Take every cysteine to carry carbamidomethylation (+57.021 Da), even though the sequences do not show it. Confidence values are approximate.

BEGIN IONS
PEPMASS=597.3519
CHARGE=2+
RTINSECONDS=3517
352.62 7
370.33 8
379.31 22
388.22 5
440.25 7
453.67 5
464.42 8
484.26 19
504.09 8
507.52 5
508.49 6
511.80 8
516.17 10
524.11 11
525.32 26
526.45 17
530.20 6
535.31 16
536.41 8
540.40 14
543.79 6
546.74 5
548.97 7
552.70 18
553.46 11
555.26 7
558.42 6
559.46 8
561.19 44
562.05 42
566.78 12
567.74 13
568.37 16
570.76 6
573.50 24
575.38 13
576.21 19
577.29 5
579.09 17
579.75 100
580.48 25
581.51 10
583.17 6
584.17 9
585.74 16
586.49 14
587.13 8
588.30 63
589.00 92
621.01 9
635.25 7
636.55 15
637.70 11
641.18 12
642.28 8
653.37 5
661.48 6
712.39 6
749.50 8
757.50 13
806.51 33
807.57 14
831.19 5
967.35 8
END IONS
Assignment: GSSGVGLTAAVLR(+6.02) 0.99
Modified residues: a heavy SILAC label on R13; Elemental formula: C44[13C]6H90N16O17; Calculated mass: 1192.6871 Da; Precursor mass error: +1.8 ppm; Cleavages seen: 6 of 12; Organism: Mus musculus
Assigned peaks:
464.42  y4
535.31  y5 +A
636.55  y6 +T
749.50  y7 +L
806.51  y8 +G
525.32  y11^2+ +SGV
388.22  b5
558.42  b7 +GL
540.40  b7-18
641.18  b8-18
712.39  b9-18
588.30  parent-18^2+
536.41  y5 M+1
807.57  y8 M+1

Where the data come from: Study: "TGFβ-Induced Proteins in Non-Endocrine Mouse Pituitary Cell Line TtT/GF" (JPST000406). The sample material stems from Mus musculus. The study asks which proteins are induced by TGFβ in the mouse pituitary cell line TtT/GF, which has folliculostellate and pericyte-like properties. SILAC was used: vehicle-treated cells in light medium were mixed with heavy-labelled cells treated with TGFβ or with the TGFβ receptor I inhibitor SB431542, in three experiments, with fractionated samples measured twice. Recorded for this sample: strain: TtT/GF; material: cultured cells; silac mix: vehicle (light) and TGFβ (heavy); fraction: fraction 24. Cleaved with trypsin. Mass spectrometer used: LTQ Orbitrap. Fragments were measured at unit resolution, so match them within 0.5 m/z.